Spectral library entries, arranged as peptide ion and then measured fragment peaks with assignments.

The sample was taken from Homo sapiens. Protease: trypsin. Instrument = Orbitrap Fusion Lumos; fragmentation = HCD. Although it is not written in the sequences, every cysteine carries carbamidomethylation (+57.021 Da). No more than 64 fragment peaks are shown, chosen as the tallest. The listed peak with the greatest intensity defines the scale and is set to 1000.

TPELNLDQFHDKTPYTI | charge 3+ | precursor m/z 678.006
    <mz>159.092</mz><i>155</i>
    <mz>171.113</mz><i>708</i> "a2"
    <mz>175.119</mz><i>131</i>
    <mz>181.097</mz><i>125</i> "b2-H2O"
    <mz>183.149</mz><i>131</i>
    <mz>187.144</mz><i>302</i>
    <mz>197.128</mz><i>140</i>
    <mz>199.108</mz><i>1000</i> "b2"
    <mz>200.139</mz><i>227</i> "internal LN-CO"
    <mz>201.123</mz><i>228</i>
    <mz>211.144</mz><i>128</i>
    <mz>215.139</mz><i>847</i> "y2-H2O"
    <mz>227.102</mz><i>714</i> "internal PE"
    <mz>228.134</mz><i>298</i> "internal LN"
    <mz>233.128</mz><i>503</i> "internal PY-CO"
    <mz>233.150</mz><i>887</i> "y2"
    <mz>261.123</mz><i>357</i> "internal PY"
    <mz>310.140</mz><i>235</i> "b3-H2O"
    <mz>328.150</mz><i>623</i> "b3"
    <mz>339.166</mz><i>150</i> "internal ELN-H2O"
    <mz>340.187</mz><i>226</i> "internal PEL"
    <mz>357.177</mz><i>142</i> "internal ELN"
    <mz>362.171</mz><i>250</i> "internal TPY"
    <mz>441.236</mz><i>122</i> "b4"
    <mz>454.230</mz><i>163</i> "internal PELN"
    <mz>475.255</mz><i>188</i> "y4-H2O"
    <mz>493.266</mz><i>467</i> "y4"
    <mz>555.277</mz><i>170</i> "b5"
    <mz>557.611</mz><i>178</i>
    <mz>591.294</mz><i>190</i>
    <mz>591.628</mz><i>233</i>
    <mz>594.622</mz><i>207</i>
    <mz>625.312</mz><i>205</i> "y10^2"
    <mz>638.318</mz><i>119</i>
    <mz>638.654</mz><i>319</i>
    <mz>644.323</mz><i>447</i> "y16^3"
    <mz>644.657</mz><i>617</i> "y16^3 isotope"
    <mz>668.359</mz><i>138</i> "b6"
    <mz>682.340</mz><i>194</i> "internal PELNLD"
    <mz>719.853</mz><i>212</i> "b12^2"
    <mz>739.367</mz><i>148</i> "y12^2"
    <mz>739.867</mz><i>155</i> "y12^2 isotope"
    <mz>770.374</mz><i>186</i> "b13^2"
    <mz>778.879</mz><i>158</i>
    <mz>783.388</mz><i>178</i> "b7"
    <mz>787.386</mz><i>145</i> "y13-H2O^2"
    <mz>787.887</mz><i>206</i> "y13-H2O^2 isotope"
    <mz>796.392</mz><i>317</i> "y13^2"
    <mz>837.433</mz><i>197</i> "y7"
    <mz>843.404</mz><i>182</i>
    <mz>843.919</mz><i>127</i> "y14-H2O^2"
    <mz>844.422</mz><i>154</i> "y14-NH3^2"
    <mz>846.858</mz><i>123</i>
    <mz>850.410</mz><i>145</i>
    <mz>852.932</mz><i>332</i> "y14^2"
    <mz>875.373</mz><i>219</i>
    <mz>900.437</mz><i>151</i> "b15^2"
    <mz>908.447</mz><i>178</i> "y15-H2O^2"
    <mz>917.456</mz><i>273</i> "y15^2"
    <mz>966.475</mz><i>134</i>
    <mz>974.494</mz><i>331</i> "y8"
    <mz>1040.503</mz><i>161</i> "b9-H2O"
    <mz>1041.504</mz><i>176</i> "b9-H2O isotope"
    <mz>1142.528</mz><i>197</i>
Confidence: 0.95

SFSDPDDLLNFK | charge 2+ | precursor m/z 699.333
    <mz>127.087</mz><i>36</i>
    <mz>129.102</mz><i>232</i> "y1-H2O"
    <mz>130.086</mz><i>40</i> "y1-NH3"
    <mz>136.076</mz><i>132</i>
    <mz>143.118</mz><i>55</i>
    <mz>147.113</mz><i>71</i> "y1"
    <mz>155.082</mz><i>46</i>
    <mz>159.092</mz><i>73</i>
    <mz>162.091</mz><i>42</i>
    <mz>169.097</mz><i>35</i>
    <mz>169.134</mz><i>40</i>
    <mz>171.113</mz><i>45</i>
    <mz>173.129</mz><i>70</i>
    <mz>175.119</mz><i>104</i>
    <mz>183.113</mz><i>31</i>
    <mz>183.149</mz><i>43</i>
    <mz>185.165</mz><i>36</i>
    <mz>187.108</mz><i>63</i>
    <mz>187.144</mz><i>100</i>
    <mz>197.129</mz><i>40</i>
    <mz>199.108</mz><i>35</i>
    <mz>199.181</mz><i>50</i> "internal LL-CO"
    <mz>200.140</mz><i>37</i> "internal LN-CO"
    <mz>201.124</mz><i>86</i> "internal DL-CO"
    <mz>207.113</mz><i>1000</i> "a2"
    <mz>213.087</mz><i>35</i> "internal DP"
    <mz>215.139</mz><i>90</i>
    <mz>217.134</mz><i>46</i>
    <mz>227.103</mz><i>35</i>
    <mz>227.176</mz><i>31</i> "internal LL"
    <mz>228.135</mz><i>42</i> "internal LN"
    <mz>229.118</mz><i>46</i> "internal DL"
    <mz>229.155</mz><i>36</i>
    <mz>235.108</mz><i>364</i> "b2"
    <mz>243.134</mz><i>42</i>
    <mz>272.161</mz><i>33</i>
    <mz>282.182</mz><i>32</i>
    <mz>294.182</mz><i>52</i> "y2"
    <mz>322.141</mz><i>53</i> "b3"
    <mz>328.115</mz><i>64</i> "internal DPD"
    <mz>382.177</mz><i>52</i>
    <mz>408.226</mz><i>144</i> "y3"
    <mz>415.196</mz><i>35</i>
    <mz>419.158</mz><i>45</i> "b4-H2O"
    <mz>441.200</mz><i>56</i> "internal PDDL"
    <mz>481.255</mz><i>167</i> "y8^2"
    <mz>516.316</mz><i>39</i>
    <mz>521.310</mz><i>85</i> "y4"
    <mz>554.285</mz><i>38</i> "internal PDDLL"
    <mz>634.395</mz><i>74</i> "y5"
    <mz>668.327</mz><i>32</i> "internal PDDLLN"
    <mz>742.412</mz><i>65</i>
    <mz>749.423</mz><i>73</i> "y6"
    <mz>843.460</mz><i>38</i>
    <mz>844.459</mz><i>43</i>
    <mz>864.451</mz><i>82</i> "y7"
    <mz>911.499</mz><i>33</i>
    <mz>944.479</mz><i>40</i> "y8-NH3"
    <mz>961.504</mz><i>688</i> "y8"
    <mz>984.465</mz><i>41</i>
    <mz>1026.633</mz><i>32</i>
    <mz>1076.533</mz><i>93</i> "y9"
    <mz>1154.578</mz><i>35</i>
    <mz>1163.564</mz><i>316</i> "y10"
Confidence: 0.99

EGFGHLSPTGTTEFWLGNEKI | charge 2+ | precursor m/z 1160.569
    <mz>159.091</mz><i>179</i> "imm(W)"
    <mz>240.134</mz><i>245</i>
    <mz>251.150</mz><i>77</i> "internal HL"
    <mz>260.197</mz><i>304</i> "y2"
    <mz>301.114</mz><i>99</i> "internal GNE"
    <mz>371.228</mz><i>77</i> "y3-H2O"
    <mz>389.239</mz><i>89</i> "y3"
    <mz>394.172</mz><i>85</i>
    <mz>412.183</mz><i>94</i>
    <mz>414.198</mz><i>126</i> "internal LGNE"
    <mz>482.215</mz><i>302</i>
    <mz>500.225</mz><i>340</i> "a5"
    <mz>503.282</mz><i>108</i> "y4"
    <mz>510.210</mz><i>382</i> "b5-H2O"
    <mz>525.268</mz><i>84</i>
    <mz>528.220</mz><i>583</i> "b5"
    <mz>542.292</mz><i>86</i> "y5-H2O"
    <mz>560.304</mz><i>576</i> "y5"
    <mz>595.299</mz><i>142</i>
    <mz>600.278</mz><i>82</i>
    <mz>613.309</mz><i>504</i> "a6"
    <mz>623.294</mz><i>307</i> "b6-H2O"
    <mz>641.304</mz><i>839</i> "b6"
    <mz>673.388</mz><i>394</i> "y6"
    <mz>682.331</mz><i>79</i>
    <mz>692.316</mz><i>156</i>
    <mz>700.341</mz><i>194</i> "a7"
    <mz>710.326</mz><i>552</i> "b7-H2O"
    <mz>728.337</mz><i>769</i> "b7"
    <mz>859.467</mz><i>313</i> "y7"
    <mz>920.418</mz><i>79</i>
    <mz>926.437</mz><i>74</i> "b9"
    <mz>994.499</mz><i>80</i>
    <mz>1006.535</mz><i>247</i> "y8"
    <mz>1066.499</mz><i>81</i> "b11-H2O"
    <mz>1084.507</mz><i>82</i> "b11"
    <mz>1120.529</mz><i>99</i>
    <mz>1135.574</mz><i>90</i> "y9"
    <mz>1142.548</mz><i>102</i>
    <mz>1151.561</mz><i>376</i> "parent-H2O^2"
    <mz>1167.545</mz><i>93</i> "b12-H2O"
    <mz>1236.624</mz><i>101</i> "y10"
    <mz>1296.586</mz><i>139</i> "b13-H2O"
    <mz>1314.599</mz><i>208</i> "b13"
    <mz>1394.694</mz><i>181</i> "y12"
    <mz>1422.623</mz><i>220</i>
    <mz>1443.658</mz><i>199</i> "b14-H2O"
    <mz>1461.673</mz><i>355</i> "b14"
    <mz>1495.743</mz><i>83</i> "y13"
    <mz>1574.784</mz><i>108</i> "y14-H2O"
    <mz>1575.781</mz><i>179</i> "y14-NH3"
    <mz>1592.795</mz><i>1000</i> "y14"
    <mz>1619.753</mz><i>89</i> "a15"
    <mz>1629.739</mz><i>121</i> "b15-H2O"
    <mz>1647.747</mz><i>208</i> "b15"
    <mz>1661.823</mz><i>89</i> "y15-H2O"
    <mz>1662.815</mz><i>137</i> "y15-NH3"
    <mz>1679.829</mz><i>780</i> "y15"
    <mz>1742.819</mz><i>115</i> "b16-H2O"
    <mz>1760.828</mz><i>159</i> "b16"
    <mz>1761.831</mz><i>199</i> "b16 isotope"
    <mz>1792.913</mz><i>238</i> "y16"
    <mz>1817.850</mz><i>75</i> "b17"
    <mz>1932.898</mz><i>78</i>
Confidence: 0.99

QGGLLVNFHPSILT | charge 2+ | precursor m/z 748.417
    <mz>129.102</mz><i>533</i>
    <mz>136.076</mz><i>744</i>
    <mz>143.118</mz><i>191</i>
    <mz>155.081</mz><i>237</i>
    <mz>159.091</mz><i>303</i>
    <mz>173.128</mz><i>250</i>
    <mz>175.119</mz><i>388</i>
    <mz>183.149</mz><i>185</i>
    <mz>185.092</mz><i>198</i>
    <mz>185.165</mz><i>182</i>
    <mz>186.087</mz><i>282</i> "b2"
    <mz>187.144</mz><i>308</i>
    <mz>199.180</mz><i>192</i>
    <mz>200.139</mz><i>306</i>
    <mz>201.087</mz><i>208</i>
    <mz>201.123</mz><i>259</i>
    <mz>212.103</mz><i>200</i>
    <mz>215.139</mz><i>930</i> "y2-H2O"
    <mz>226.118</mz><i>266</i>
    <mz>228.134</mz><i>363</i> "internal GGL"
    <mz>233.150</mz><i>185</i> "y2"
    <mz>235.119</mz><i>182</i>
    <mz>243.109</mz><i>458</i> "b3"
    <mz>298.176</mz><i>286</i> "internal PSI"
    <mz>311.171</mz><i>1000</i>
    <mz>320.124</mz><i>364</i>
    <mz>330.130</mz><i>278</i>
    <mz>338.182</mz><i>223</i> "b4-H2O"
    <mz>339.166</mz><i>805</i> "b4-NH3"
    <mz>341.218</mz><i>212</i> "internal GGLL"
    <mz>356.193</mz><i>291</i> "b4"
    <mz>399.178</mz><i>314</i> "internal NFH"
    <mz>411.260</mz><i>212</i> "internal PSIL"
    <mz>424.255</mz><i>322</i>
    <mz>452.251</mz><i>493</i> "b5-NH3"
    <mz>498.246</mz><i>264</i> "internal VNFH"
    <mz>530.318</mz><i>485</i> "y5"
    <mz>557.793</mz><i>392</i>
    <mz>566.799</mz><i>245</i> "b11-H2O^2"
    <mz>594.301</mz><i>197</i>
    <mz>611.329</mz><i>244</i>
    <mz>613.367</mz><i>788</i>
    <mz>614.332</mz><i>203</i>
    <mz>651.321</mz><i>745</i>
    <mz>679.882</mz><i>261</i> "b13-H2O^2"
    <mz>726.451</mz><i>486</i>
    <mz>739.413</mz><i>299</i> "parent-H2O^2"
    <mz>764.406</mz><i>582</i>
    <mz>795.414</mz><i>217</i>
    <mz>809.429</mz><i>310</i>
    <mz>855.494</mz><i>699</i>
    <mz>879.431</mz><i>754</i>
    <mz>908.496</mz><i>359</i>
    <mz>928.487</mz><i>609</i> "y8"
    <mz>948.504</mz><i>371</i> "b9-H2O"
    <mz>992.517</mz><i>714</i>
    <mz>1002.561</mz><i>836</i>
    <mz>1021.579</mz><i>189</i>
    <mz>1027.555</mz><i>679</i> "y9"
    <mz>1063.552</mz><i>729</i>
    <mz>1135.601</mz><i>347</i>
    <mz>1140.639</mz><i>442</i> "y10"
    <mz>1165.623</mz><i>456</i>
    <mz>1246.653</mz><i>179</i> "b12-NH3"
Confidence: 0.99